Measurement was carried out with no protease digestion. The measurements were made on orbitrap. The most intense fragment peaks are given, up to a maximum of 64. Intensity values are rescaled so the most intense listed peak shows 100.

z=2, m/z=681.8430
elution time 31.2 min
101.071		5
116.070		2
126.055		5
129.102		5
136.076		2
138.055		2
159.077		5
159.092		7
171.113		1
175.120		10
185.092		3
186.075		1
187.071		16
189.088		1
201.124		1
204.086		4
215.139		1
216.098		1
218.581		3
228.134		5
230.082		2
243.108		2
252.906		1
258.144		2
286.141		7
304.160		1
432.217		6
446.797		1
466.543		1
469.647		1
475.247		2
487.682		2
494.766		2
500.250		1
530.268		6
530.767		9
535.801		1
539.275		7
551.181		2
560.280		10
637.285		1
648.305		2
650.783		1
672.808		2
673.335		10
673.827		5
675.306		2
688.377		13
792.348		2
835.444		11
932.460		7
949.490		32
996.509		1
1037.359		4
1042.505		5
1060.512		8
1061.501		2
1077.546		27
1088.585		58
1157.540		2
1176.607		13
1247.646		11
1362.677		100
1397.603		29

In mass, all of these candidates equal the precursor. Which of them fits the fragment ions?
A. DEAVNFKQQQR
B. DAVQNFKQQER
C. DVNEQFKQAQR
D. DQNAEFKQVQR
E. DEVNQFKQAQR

B, namely DAVQNFKQQER. Matched b and y ions: 4 for A, 16 for B, 3 for C, 3 for D and 3 for E.

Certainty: high, 99%
Peak annotations: 101.071 = immonium Q, 159.077 = a2, 171.113 = int. AV, 175.120 = y1, 187.071 = b2, 228.134 = int. VQ, 243.108 = int. QN, 258.144 = a3, 286.141 = b3, 304.160 = y2, 432.217 = y3, 475.247 = y7(2+), 530.268 = b9(2+), 530.767 = y8-17(2+), 539.275 = y8(2+), 560.280 = y4, 673.335 = precursor-17(2+), 675.306 = b6, 688.377 = y5, 835.444 = y6, 932.460 = y7-17, 949.490 = y7, 1042.505 = b9-17, 1060.512 = y8-17, 1077.546 = y8, 1176.607 = y9, 1247.646 = y10, 1362.677 = precursor